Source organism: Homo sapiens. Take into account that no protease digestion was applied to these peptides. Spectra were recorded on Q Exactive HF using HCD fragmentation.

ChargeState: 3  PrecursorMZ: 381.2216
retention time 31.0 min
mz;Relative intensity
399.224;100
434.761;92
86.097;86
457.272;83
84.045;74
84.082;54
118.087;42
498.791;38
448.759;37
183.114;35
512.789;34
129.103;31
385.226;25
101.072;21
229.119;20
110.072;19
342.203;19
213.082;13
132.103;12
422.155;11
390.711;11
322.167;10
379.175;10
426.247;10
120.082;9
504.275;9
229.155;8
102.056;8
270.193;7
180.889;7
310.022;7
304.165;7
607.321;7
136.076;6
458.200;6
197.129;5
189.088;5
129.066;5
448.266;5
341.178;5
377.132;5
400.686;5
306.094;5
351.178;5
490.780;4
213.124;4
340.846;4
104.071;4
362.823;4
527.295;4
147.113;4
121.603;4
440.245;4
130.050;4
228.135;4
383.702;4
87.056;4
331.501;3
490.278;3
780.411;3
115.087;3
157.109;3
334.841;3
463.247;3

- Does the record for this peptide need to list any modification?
  None.

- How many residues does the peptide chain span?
  It has 9 residues.

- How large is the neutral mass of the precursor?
  1140.643 Da, calculated as (m/z − 1.00728) × 3.

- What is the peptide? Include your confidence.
  RLQERNVQV
Chance of being right: 99%

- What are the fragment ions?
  [(118.087, "y1"), (270.193, "b2"), (527.295, "b4"), (342.203, "b5(2+)"), (399.224, "b6(2+)"), (448.759, "b7(2+)"), (512.789, "b8(2+)"), (228.135, "y2-H2O"), (229.119, "y2-NH3"), (780.411, "b6-NH3"), (390.711, "b6-NH3(2+)"), (440.245, "b7-NH3(2+)"), (504.275, "b8-NH3(2+)"), (84.045, "Imm-E-H2O"), (86.097, "Imm-L/I"), (87.056, "Imm-N"), (101.072, "Imm-Q"), (102.056, "Imm-E")]

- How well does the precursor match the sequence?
  By calculation the m/z is 381.2194, which means an error of +5.8 ppm.

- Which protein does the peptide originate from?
  Phosphoserine phosphatase (PSPH, P78330), residues 97 to 105.